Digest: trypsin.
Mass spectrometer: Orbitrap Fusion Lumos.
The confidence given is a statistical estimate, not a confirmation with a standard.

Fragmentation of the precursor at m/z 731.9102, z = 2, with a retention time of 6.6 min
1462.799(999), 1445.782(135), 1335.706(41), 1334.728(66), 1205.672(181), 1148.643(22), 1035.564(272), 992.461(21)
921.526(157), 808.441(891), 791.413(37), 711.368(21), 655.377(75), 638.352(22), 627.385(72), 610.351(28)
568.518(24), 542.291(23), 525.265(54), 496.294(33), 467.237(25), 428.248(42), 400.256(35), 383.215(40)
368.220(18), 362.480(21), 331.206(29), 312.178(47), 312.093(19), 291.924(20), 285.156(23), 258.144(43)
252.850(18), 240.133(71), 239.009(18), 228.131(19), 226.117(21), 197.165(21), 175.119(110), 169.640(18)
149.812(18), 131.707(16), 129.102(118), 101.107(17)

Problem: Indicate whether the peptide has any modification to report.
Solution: No, none.

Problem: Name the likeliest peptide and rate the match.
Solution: KEGLNLPSQLAHR
P(correct): 99%
Other candidates: none close

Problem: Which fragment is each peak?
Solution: 808.441 (y7+), 1035.564 (y9+), 1205.672 (y11+), 921.526 (y8+), 175.119 (y1+), 655.377 (b6+), 627.385 (a6+), 240.133 (b2-H2O+), 1334.728 (y12+), 525.265 (b5-NH3+), 312.178 (y2+), 258.144 (b2+), 428.248 (b4+), 383.215 (y3+), 791.413 (y7-NH3+), 400.256 (a4+), 496.294 (y4+), 542.291 (b5+), 285.156 (int GLN), 638.352 (b6-NH3+), 1148.643 (y10+), 101.107 (a1+)

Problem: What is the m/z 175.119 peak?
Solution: At m/z 175.119: y1+, corresponding to the last residue (R), charge 1+.

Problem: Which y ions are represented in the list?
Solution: y1, y2, y3, y4, y7, y8, y9, y10, y11 and y12.

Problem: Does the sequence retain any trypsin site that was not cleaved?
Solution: 1, located after K1.

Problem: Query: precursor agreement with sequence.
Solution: Computed m/z 731.9099, giving +0.4 ppm error.